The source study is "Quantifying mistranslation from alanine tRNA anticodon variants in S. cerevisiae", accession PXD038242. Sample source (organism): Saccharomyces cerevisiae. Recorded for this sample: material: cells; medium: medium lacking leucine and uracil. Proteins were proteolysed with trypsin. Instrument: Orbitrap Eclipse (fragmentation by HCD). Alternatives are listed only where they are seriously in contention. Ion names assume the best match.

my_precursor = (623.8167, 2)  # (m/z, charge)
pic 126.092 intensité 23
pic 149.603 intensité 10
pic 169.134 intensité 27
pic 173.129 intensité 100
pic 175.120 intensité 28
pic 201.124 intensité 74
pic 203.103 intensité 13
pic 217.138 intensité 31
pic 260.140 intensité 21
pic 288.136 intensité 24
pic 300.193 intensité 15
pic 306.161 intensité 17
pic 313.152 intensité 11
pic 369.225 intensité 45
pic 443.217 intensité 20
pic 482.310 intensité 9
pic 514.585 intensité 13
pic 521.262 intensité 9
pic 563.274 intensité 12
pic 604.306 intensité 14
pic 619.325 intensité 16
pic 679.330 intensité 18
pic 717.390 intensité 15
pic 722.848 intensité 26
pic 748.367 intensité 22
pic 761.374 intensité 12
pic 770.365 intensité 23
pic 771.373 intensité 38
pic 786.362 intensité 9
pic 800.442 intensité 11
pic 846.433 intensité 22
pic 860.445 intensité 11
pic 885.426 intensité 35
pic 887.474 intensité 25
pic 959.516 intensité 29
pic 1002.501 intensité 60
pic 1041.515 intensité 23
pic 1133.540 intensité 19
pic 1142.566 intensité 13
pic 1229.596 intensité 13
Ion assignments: 175.120: y1 +R | 369.225: y3 +PP | 482.310: y4 +L | 800.442: y7 +GNF | 887.474: y8 +S | 1002.501: y9 +D | 1133.540: y10 +M | 217.138: a2
Peptide: IMDSGNFLPPR, almost certain
Modifications: none
Calculated monoisotopic mass: 1245.6176 Da
Intensity explained: 24%
Cleavages seen: 7 of 10
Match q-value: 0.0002
Protein: Protein transport protein YIF1 (YIF1, P53845)
Taxon: Saccharomyces cerevisiae
Observed mass: 1245.619 Da
Order not fixed by the main ion series: G5-F7